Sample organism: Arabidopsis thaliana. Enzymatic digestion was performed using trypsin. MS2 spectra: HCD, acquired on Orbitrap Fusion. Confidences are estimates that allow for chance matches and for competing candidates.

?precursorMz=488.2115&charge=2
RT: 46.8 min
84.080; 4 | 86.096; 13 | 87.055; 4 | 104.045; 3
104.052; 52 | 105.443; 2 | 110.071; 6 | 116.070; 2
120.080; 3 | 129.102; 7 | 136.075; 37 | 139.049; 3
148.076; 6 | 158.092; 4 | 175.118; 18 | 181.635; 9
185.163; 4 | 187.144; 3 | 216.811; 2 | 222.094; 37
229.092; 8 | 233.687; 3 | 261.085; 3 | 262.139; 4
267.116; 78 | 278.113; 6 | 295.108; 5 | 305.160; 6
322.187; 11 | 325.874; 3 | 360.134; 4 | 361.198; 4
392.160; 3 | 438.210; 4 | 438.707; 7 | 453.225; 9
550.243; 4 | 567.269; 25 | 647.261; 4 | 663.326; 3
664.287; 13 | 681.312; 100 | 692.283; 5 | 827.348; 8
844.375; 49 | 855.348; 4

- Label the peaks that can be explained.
  * 175.118 = y1
* 322.187 = y2
* 453.225 = y3
* 567.269 = y4
* 681.312 = y5
* 844.375 = y6
* 295.108 = b2
* 158.092 = y1-NH3
* 305.160 = y2-NH3
* 550.243 = y4-NH3
* 664.287 = y5-NH3
* 827.348 = y6-NH3
* 267.116 = a2
* 229.092 = NN internal
* 278.113 = YN internal
* 360.134 = NNM internal
* 87.055 = imm(N)
* 104.052 = imm(M)
* 120.080 = imm(F)
* 136.075 = imm(Y)

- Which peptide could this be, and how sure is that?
  MYNNMFR (0.99)

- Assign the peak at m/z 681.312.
  m/z 681.312 is due to y5, that is, the last 5 residues (NNMFR), charge 1+.

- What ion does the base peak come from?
  Ion y5 is the peak at m/z 681.312: the last 5 residues (NNMFR), charge 1+.

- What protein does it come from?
  Trans-cinnamate 4-monooxygenase (CYP73A5, P92994), residues 182 to 188; the same sequence is also encoded elsewhere (other genes: 3).